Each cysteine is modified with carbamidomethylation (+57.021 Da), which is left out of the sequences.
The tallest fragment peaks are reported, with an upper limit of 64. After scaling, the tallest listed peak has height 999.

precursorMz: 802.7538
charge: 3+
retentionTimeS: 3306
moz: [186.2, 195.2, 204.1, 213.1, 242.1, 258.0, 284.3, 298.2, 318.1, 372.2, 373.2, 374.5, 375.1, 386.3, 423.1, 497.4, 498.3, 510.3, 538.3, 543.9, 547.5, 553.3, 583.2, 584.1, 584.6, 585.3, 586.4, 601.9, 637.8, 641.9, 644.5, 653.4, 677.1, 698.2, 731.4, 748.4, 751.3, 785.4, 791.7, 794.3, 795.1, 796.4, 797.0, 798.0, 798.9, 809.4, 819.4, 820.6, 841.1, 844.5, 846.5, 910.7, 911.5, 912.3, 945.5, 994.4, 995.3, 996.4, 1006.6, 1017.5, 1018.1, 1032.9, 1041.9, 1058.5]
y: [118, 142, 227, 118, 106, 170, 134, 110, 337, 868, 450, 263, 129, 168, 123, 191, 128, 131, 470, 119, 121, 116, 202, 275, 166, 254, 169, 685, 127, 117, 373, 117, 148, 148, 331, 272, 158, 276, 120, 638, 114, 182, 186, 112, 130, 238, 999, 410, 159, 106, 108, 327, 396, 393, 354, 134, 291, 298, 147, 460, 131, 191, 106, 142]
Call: RVPGQPLAPGSGSPCTLSPLTGEK
Chance of being right: 90%
Other candidates: none close
Mods: only the fixed ones | Molecular formula: C103H172N30O34S | Theoretical neutral mass: 2405.2373 Da | Precursor error: +0.9 ppm | Backbone bonds with an ion: 10 of 23 | From protein: G2 and S phase-expressed protein 1 (Gtse1, Q8R080) | Organism: Mus musculus | Neutral mass: 2405.240 Da | Stretches of unproven order: R1-Q5, P9-S13, P19-K24
Peak identities: 318.1 -> b6²⁺, 510.3 -> a5, 538.3 -> b5, 553.3 -> y10²⁺, 601.9 -> y11²⁺, 644.5 -> y6, 731.4 -> y7, 748.4 -> b7, 794.3 -> y16²⁺, 797.0 -> prec-H2O³⁺, 819.4 -> b8, 820.6 -> b8 13C, 844.5 -> y8, 945.5 -> y9

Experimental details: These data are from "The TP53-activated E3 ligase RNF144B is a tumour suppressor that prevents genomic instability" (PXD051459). Species of origin: Mus musculus. Conditions of this sample: material: oncogene-expressing (E1A, HRas G12V) mouse embryonic fibroblasts; genotype: control shRNA (Renilla); medium: DMEM with 10% FBS. Proteins were subjected to digestion with trypsin. The spectra come from Orbitrap Eclipse, and fragmentation was by HCD. Low-resolution MS/MS; allow 0.5 m/z on fragment masses.